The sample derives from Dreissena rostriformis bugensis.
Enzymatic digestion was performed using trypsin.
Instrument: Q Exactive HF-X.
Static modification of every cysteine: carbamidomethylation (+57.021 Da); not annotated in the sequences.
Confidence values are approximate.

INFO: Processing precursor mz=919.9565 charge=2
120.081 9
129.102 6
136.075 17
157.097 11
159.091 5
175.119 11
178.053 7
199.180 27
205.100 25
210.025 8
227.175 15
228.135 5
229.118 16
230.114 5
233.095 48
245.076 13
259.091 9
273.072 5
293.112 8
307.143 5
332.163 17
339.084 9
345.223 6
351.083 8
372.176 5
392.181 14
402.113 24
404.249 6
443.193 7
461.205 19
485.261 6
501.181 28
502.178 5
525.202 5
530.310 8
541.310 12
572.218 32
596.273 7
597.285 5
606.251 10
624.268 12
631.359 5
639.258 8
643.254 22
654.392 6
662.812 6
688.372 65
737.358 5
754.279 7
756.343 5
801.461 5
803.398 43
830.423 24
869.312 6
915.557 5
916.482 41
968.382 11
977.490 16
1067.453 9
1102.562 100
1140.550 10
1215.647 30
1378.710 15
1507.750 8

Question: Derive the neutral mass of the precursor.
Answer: 1837.898 Da, found by subtracting 1.00728 from the m/z and multiplying the difference by 2.

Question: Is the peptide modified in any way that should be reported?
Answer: None to report.

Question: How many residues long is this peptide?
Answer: Its length is 16 residues.

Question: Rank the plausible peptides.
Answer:
  TMVEYIWIDGTGQGIR - almost certain, 99%

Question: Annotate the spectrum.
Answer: immonium Y (136.075); immonium W (159.091); y1 (175.119); a2 (205.100); int VE (229.118); b2 (233.095); int EY (293.112); b3 (332.163); y3 (345.223); int VEY (392.181); b4-18 (443.193); b4 (461.205); a5 (596.273); b5 (624.268); y7 (688.372); b6 (737.358); y8 (803.398); y9 (916.482); y10 (1102.562); y11 (1215.647); y12 (1378.710); y13 (1507.750)

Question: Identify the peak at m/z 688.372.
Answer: m/z 688.372, ion y7, the last 7 residues (GTGQGIR), charge 1+.

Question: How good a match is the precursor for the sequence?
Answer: The error is -2.6 ppm, given a calculated m/z of 919.9589.